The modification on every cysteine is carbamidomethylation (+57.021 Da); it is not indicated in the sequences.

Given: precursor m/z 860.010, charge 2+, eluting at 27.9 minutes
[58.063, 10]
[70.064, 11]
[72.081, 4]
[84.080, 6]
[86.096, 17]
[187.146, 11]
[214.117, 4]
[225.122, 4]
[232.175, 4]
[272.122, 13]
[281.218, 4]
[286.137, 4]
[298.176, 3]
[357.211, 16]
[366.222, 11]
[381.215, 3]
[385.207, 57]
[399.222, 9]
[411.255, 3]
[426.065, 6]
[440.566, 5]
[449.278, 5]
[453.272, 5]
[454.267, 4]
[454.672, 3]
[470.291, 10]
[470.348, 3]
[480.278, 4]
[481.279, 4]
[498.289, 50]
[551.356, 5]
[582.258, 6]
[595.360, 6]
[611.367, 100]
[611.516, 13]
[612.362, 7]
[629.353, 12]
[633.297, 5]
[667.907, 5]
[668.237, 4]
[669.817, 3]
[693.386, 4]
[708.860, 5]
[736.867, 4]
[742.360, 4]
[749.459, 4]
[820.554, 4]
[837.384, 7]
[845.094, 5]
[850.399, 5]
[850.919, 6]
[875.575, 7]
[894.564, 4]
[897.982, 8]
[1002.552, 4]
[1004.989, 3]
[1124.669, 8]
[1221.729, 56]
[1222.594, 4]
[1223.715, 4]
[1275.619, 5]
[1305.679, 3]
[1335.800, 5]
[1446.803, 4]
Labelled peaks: nothing assigned
Candidate: no reliable match
Observed mass: 1718.005 Da

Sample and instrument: The peptides result from digestion with trypsin. Fragmentation method: CID.